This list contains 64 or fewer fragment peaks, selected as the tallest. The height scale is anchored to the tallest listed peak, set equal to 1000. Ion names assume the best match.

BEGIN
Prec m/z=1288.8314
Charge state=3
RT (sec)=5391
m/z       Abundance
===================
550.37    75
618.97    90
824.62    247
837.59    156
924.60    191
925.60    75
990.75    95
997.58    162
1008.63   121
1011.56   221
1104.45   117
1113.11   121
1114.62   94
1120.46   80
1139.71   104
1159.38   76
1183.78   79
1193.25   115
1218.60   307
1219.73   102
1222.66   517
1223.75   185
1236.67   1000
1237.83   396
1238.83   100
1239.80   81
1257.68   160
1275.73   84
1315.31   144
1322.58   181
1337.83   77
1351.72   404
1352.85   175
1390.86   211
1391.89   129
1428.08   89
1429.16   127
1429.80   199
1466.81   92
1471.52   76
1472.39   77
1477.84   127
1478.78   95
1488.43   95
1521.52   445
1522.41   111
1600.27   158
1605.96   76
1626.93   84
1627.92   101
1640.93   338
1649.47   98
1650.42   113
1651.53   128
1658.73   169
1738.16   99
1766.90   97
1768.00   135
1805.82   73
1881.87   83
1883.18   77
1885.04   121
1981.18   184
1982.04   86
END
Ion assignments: 550.37 is y(5), 618.97 is y(11)++, 824.62 is b(7), 837.59 is y(7), 924.60 is y(8), 925.60 is y(8) isotope, 1008.63 is b(9), 1011.56 is y(9), 1113.11 is b(20)++, 1114.62 is y(19)++, 1139.71 is y(10), 1193.25 is b(21)++, 1218.60 is b(11), 1219.73 is b(11) isotope, 1236.67 is y(11), 1237.83 is y(11) isotope, 1257.68 is b(22)++ or b(12)-H2O, 1275.73 is b(12), 1315.31 is b(23)++ or y(23)-H2O++, 1351.72 is y(12), 1352.85 is y(12) isotope, 1390.86 is b(13), 1391.89 is b(13) isotope, 1429.16 is y(25)++, 1471.52 is b(26)++, 1477.84 is b(14), 1478.78 is b(14) isotope, 1521.52 is y(27)++, 1640.93 is y(14), 1649.47 is b(29)-H2O++, 1738.16 is y(31)++, 1766.90 is b(16), 1881.87 is b(17), 1885.04 is y(16)
Top hit: DC[+57.0215]DGGYRPSPLGDSC[+57.0215]EDVDEC[+57.0215]EDPQSSC[+71.0371]LGGEC[+57.0215]K, probability 0.70
Precursor neutral mass: 3863.472 Da

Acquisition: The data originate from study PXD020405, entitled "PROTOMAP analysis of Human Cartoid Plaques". The sample was obtained from Homo sapiens. Recorded for this sample: material: carotid atherosclerotic plaque tissue; clinical group: carotid atherosclerosis; method: SDS-PAGE in-gel tryptic digest, label-free LC-MS/MS; fraction: gel band 3. The sample was digested using trypsin. Frag. method: CID. Low-resolution MS/MS; allow 0.5 m/z on fragment masses.